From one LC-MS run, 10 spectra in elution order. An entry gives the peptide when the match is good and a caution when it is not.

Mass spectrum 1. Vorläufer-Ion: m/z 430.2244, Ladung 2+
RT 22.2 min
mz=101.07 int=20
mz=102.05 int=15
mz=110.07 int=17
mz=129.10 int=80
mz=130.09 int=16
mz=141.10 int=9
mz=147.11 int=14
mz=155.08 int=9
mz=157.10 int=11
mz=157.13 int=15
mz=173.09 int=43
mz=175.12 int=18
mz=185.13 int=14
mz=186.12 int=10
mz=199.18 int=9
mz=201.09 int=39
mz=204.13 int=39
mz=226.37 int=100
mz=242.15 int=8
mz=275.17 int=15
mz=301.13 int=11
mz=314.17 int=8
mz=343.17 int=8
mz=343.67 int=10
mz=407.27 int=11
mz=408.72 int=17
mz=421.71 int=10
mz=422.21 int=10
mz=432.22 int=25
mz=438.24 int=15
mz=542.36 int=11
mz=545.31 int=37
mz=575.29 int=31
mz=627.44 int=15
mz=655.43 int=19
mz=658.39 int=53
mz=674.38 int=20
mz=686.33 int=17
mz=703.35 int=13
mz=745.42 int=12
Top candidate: [Carbamyl]-IQHYAGK
Confidence: 0.90
Theoretical neutral mass: 858.4348 Da
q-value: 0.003
Residues the ladder does not order: none
Ion assignments:
101.07,immonium Q
110.07,immonium H
129.10,a1
130.09,y1-NH3
147.11,y1
157.10,b1
186.12,y2-H2O
204.13,y2
275.17,y3
343.67,y6-NH3++
421.71,p-NH3++
422.21,b3
438.24,y4
575.29,y5
686.33,y6-NH3
703.35,y6

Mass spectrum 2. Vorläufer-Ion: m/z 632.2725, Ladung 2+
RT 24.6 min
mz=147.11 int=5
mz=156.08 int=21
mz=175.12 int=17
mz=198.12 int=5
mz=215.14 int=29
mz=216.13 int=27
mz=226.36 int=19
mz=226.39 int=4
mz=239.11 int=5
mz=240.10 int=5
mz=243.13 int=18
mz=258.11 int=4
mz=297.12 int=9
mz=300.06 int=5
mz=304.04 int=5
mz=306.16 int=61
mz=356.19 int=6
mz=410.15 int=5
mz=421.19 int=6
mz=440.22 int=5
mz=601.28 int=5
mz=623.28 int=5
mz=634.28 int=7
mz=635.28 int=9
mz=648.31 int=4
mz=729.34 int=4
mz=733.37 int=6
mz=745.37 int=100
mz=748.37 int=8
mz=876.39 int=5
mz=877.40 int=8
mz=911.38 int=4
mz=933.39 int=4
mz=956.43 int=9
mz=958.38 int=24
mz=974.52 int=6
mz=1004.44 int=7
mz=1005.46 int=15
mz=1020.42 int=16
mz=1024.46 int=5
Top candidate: C[Pyro-carbamidomethyl]C[Carbamidomethyl]SKPQVDMR
Confidence: 0.90
Theoretical neutral mass: 1262.5206 Da
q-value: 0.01
Protein's organism: Homo sapiens
Residues the ladder does not order: C1-C2, S3-K4, Q6-V7
Ion assignments:
175.12,y1
198.12,internal-SK-H2O
216.13,internal-SK
304.04,b2
306.16,y2
421.19,y3
440.22,internal-PQVD
648.31,y5
745.37,y6
958.38,b8

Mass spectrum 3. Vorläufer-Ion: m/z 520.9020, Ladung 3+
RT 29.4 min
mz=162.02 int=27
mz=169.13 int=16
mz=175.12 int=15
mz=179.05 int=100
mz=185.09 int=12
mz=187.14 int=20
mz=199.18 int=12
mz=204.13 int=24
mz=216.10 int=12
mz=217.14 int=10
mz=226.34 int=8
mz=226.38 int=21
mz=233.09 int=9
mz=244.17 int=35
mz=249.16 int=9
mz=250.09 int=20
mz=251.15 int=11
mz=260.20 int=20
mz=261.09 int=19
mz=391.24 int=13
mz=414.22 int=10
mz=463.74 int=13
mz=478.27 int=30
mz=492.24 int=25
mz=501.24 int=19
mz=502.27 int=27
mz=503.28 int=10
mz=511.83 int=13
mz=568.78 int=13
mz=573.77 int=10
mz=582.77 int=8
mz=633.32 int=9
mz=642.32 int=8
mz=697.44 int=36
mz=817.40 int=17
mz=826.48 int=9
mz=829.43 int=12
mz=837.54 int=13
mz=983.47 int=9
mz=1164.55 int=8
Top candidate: LIHNSHDPSYFAC[Carbamidomethyl]
Confidence: 0.90
Theoretical neutral mass: 1559.6827 Da
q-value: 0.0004
Protein's organism: Homo sapiens
Cleavage: one end was not made by the enzyme
Residues the ladder does not order: L1-D7, P8-S9
Ion assignments:
179.05,y1
199.18,a2
250.09,y2
492.24,b9-H2O++
501.24,b9++
573.77,b10-H2O++
582.77,b10++
817.40,b7
983.47,b9-H2O
1164.55,b10

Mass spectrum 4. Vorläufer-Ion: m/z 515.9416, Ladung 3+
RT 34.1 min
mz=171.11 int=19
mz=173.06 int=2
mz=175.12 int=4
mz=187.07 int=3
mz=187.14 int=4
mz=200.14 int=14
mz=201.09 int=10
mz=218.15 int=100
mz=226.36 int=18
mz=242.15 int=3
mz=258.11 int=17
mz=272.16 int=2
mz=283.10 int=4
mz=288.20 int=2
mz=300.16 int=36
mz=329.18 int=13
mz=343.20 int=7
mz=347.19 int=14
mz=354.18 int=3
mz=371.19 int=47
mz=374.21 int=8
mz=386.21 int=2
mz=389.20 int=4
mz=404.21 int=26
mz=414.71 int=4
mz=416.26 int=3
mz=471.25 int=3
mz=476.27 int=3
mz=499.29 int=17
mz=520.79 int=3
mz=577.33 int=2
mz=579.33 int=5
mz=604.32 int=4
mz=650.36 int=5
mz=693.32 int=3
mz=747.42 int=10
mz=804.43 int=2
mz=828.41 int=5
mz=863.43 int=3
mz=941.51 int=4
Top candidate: HAFRNGGGPAYQLR as its M+2 isotope
Confidence: 0.80
Not ruled out: HAFRN[Deamidated]GGGPAYQLR as its M+1 isotope (0.05)
Either deamidation, or the instrument picked a heavier isotope.
Protein's organism: Homo sapiens
Ion assignments under the best match:
175.12,y1
288.20,y2
374.21,y6++
416.26,y3
579.33,y4
650.36,y5
747.42,y6
804.43,y7

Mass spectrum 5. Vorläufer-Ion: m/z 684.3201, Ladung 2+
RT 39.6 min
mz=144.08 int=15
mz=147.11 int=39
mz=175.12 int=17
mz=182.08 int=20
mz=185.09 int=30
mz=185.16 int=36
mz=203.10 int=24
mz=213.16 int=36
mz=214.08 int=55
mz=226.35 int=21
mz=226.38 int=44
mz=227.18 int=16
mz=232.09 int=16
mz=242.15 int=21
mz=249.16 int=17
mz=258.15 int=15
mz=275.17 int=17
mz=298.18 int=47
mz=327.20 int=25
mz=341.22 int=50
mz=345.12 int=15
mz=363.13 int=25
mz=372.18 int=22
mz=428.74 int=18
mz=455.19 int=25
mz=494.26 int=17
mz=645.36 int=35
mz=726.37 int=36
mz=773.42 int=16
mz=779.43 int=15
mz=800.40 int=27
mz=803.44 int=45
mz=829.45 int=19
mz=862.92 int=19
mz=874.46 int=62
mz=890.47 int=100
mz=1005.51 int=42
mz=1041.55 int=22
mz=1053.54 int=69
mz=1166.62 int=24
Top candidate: [Carbamyl]-STMMTQEQIQK
Confidence: 0.85
Theoretical neutral mass: 1366.6221 Da
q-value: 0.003
Protein's organism: Homo sapiens
Residues the ladder does not order: S1-T2, E7-I9
Ion assignments:
147.11,y1
214.08,b2-H2O
232.09,b2
258.15,y2-NH3
275.17,y2
345.12,b3-H2O
363.13,b3
645.36,y5
773.42,y6
874.46,y7
1005.51,y8

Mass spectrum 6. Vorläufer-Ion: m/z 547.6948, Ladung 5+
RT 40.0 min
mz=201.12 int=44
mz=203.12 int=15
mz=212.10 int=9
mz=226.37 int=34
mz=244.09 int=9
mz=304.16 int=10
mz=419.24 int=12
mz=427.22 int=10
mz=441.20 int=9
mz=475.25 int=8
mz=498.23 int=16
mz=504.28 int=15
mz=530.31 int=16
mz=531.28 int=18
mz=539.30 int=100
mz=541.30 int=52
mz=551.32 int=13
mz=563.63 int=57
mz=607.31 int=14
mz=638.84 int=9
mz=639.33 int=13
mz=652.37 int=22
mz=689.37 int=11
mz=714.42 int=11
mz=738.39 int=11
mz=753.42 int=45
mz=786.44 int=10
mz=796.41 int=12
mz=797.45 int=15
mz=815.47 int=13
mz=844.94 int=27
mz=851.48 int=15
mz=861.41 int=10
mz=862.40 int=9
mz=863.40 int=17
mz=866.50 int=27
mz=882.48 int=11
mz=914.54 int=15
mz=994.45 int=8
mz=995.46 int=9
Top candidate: KFDLPLTVMPSVEHEKPARPEGQK as its M+1 isotope
Confidence: 0.90
Theoretical neutral mass: 2732.4320 Da
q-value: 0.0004
Protein's organism: Homo sapiens
Residues the ladder does not order: K1-L4, P5-L6, S11-E13, H14-K16, P17-K24
Ion assignments:
504.28,b4
531.28,y14+++
563.63,y15+++
607.31,y16+++
638.84,y11++
714.42,b6
796.41,y14++
815.47,b7
844.94,y15++
882.48,y8
914.54,b8

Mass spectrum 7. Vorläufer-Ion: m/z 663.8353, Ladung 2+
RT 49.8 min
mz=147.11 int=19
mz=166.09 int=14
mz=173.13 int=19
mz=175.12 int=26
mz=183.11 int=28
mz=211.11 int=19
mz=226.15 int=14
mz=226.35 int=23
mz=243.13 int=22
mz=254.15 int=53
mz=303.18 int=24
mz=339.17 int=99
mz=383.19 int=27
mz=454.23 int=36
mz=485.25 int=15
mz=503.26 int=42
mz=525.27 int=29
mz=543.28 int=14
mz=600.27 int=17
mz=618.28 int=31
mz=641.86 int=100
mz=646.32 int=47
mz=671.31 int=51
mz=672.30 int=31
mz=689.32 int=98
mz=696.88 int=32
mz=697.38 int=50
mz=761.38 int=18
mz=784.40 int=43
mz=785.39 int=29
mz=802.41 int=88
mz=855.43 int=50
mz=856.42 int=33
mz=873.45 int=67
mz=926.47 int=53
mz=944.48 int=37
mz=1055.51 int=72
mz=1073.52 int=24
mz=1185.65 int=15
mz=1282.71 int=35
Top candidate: AS[Dehydrated]LEAAIADAEQR
Confidence: 0.65
Not ruled out: ASLE[Dehydrated]AAIADAEQR (0.20)
The site of the modification is ambiguous.
Protein's organism: Homo sapiens
Ion assignments under the best match:
175.12,y1
183.11,internal-S[Dehydrated]L
226.15,a3
243.13,internal-LE
254.15,b3
303.18,y2
383.19,b4
454.23,b5
485.25,y4-H2O
503.26,y4
525.27,b6
600.27,y5-H2O
618.28,y5
671.31,y6-H2O
672.30,y6-NH3
689.32,y6
784.40,y7-H2O
785.39,y7-NH3
802.41,y7
855.43,y8-H2O
856.42,y8-NH3
873.45,y8
926.47,y9-H2O
944.48,y9
1055.51,y10-H2O
1073.52,y10

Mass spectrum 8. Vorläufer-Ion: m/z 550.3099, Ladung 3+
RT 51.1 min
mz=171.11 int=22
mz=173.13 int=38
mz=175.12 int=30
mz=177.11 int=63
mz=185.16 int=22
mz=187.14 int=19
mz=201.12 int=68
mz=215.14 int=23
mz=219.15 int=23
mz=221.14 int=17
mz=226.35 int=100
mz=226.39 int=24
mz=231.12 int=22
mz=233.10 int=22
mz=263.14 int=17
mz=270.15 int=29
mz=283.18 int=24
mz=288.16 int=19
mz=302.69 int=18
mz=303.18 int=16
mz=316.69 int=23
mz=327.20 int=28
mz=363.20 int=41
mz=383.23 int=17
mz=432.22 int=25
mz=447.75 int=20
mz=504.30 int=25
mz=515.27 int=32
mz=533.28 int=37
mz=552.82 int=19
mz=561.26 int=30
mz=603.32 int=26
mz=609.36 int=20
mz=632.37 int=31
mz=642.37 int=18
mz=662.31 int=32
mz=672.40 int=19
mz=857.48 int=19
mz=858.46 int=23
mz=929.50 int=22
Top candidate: LQRPHVYLPIHLY
Confidence: 0.30
Ion assignments:
316.69,b5++
432.22,y3
447.75,b7++
504.30,b8++
552.82,b9++
609.36,b10++
632.37,b5
642.37,y5

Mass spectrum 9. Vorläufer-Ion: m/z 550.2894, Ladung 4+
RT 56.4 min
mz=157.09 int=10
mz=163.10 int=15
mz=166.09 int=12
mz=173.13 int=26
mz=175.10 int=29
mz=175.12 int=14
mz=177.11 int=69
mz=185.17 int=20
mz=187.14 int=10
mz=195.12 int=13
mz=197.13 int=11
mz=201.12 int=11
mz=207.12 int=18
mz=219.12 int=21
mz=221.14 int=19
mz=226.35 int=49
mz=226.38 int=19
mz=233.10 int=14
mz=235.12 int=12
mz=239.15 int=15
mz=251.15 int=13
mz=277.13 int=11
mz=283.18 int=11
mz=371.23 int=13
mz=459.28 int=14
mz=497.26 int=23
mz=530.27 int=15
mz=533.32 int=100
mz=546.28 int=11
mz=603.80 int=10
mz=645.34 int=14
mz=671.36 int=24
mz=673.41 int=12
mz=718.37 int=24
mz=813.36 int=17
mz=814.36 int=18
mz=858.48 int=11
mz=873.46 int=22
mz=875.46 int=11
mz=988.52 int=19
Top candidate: not identified

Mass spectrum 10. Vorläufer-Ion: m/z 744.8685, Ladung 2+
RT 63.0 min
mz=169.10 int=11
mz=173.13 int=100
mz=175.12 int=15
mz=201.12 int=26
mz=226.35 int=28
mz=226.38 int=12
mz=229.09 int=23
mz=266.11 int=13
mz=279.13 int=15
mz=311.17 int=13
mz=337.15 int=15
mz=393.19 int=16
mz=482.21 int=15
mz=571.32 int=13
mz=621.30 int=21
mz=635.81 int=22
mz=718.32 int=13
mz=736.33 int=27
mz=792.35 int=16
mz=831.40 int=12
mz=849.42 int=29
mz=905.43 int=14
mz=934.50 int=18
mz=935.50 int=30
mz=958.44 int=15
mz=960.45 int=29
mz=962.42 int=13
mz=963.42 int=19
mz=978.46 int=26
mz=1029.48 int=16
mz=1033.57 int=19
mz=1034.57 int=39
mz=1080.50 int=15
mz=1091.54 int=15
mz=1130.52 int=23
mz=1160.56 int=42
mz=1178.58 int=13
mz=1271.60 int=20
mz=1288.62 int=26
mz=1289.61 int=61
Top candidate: TVQS[Dehydrated]LEIDLDSMR
Confidence: 0.85
Theoretical neutral mass: 1487.7290 Da
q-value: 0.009
Protein's organism: Homo sapiens
Residues the ladder does not order: T1-V2, L9-D10, S11-M12
Ion assignments:
173.13,a2
175.12,y1
201.12,b2
311.17,b3-H2O
393.19,y3
621.30,y5
635.81,y11-H2O++
718.32,y6-H2O
736.33,y6
831.40,y7-H2O
849.42,y7
960.45,y8-H2O
978.46,y8
1091.54,y9
1160.56,y10
1271.60,y11-NH3
1288.62,y11

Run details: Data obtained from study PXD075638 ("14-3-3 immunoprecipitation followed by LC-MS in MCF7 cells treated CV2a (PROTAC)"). Organism(s): Homo sapiens. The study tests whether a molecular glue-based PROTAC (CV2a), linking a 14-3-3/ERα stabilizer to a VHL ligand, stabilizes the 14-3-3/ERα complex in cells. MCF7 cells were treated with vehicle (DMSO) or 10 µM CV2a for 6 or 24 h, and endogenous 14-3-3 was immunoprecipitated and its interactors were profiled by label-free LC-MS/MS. Pan-14-3-3 antibody immunoprecipitation from 1 mg lysate on protein A/G magnetic beads, on-bead trypsin digestion, C18 desalting; nanoLC C18 50 cm, 68 min gradient, Orbitrap Exploris 480, DDA HCD positive mode. Sample conditions: strain: MCF7; material: cells; extract: pan-14-3-3 immunoprecipitation. Proteins were cut into peptides with trypsin. Precursors were fragmented using HCD; instrument: Orbitrap Exploris 480.